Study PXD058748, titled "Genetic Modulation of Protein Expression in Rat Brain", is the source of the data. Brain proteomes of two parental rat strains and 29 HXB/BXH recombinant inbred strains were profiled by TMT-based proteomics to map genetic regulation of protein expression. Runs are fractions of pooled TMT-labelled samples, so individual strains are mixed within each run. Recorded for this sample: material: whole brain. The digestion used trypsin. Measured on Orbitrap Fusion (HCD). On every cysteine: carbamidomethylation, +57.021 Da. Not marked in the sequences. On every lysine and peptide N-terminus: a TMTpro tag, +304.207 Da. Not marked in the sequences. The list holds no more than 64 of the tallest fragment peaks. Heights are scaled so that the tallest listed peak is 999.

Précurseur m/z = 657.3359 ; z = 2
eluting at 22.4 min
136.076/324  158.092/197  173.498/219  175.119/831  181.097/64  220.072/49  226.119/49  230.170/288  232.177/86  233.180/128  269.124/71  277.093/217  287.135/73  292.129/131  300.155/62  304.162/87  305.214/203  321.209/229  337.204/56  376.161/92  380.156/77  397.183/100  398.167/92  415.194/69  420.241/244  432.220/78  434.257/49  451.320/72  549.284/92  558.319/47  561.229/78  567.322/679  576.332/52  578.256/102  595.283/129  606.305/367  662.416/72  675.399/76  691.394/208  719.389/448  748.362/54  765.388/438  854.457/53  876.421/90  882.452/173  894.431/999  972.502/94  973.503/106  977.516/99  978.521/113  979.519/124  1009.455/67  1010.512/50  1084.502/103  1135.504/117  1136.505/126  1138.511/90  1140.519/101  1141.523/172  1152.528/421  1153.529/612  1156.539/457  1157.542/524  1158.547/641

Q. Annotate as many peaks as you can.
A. 175.119 [y1 +R] | 304.162 [y2 +E] | 432.220 [y3 +Q] | 595.283 [y4 +Y] | 765.388 [y6 +GI] | 894.431 [y7 +E] | 420.241 [b1 +D] | 549.284 [b2 +E] | 606.305 [b3 +G] | 719.389 [b4 +I] | 882.452 [b5 +Y] | 1010.512 [b6 +Q] | 158.092 [y1-NH3] | 287.135 [y2-NH3] | 415.194 [y3-NH3] | 578.256 [y4-NH3] | 748.362 [y6-NH3] | 876.421 [y7-H2O] | 691.394 [a4] | 854.457 [a5] | 300.155 [int EGI] | 136.076 [imm. Y] | 305.214 [cleaved tag]

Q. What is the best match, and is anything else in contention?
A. {"DEGIYQER": 0.99}

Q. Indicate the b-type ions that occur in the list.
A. b1, b2, b3, b4, b5 and b6.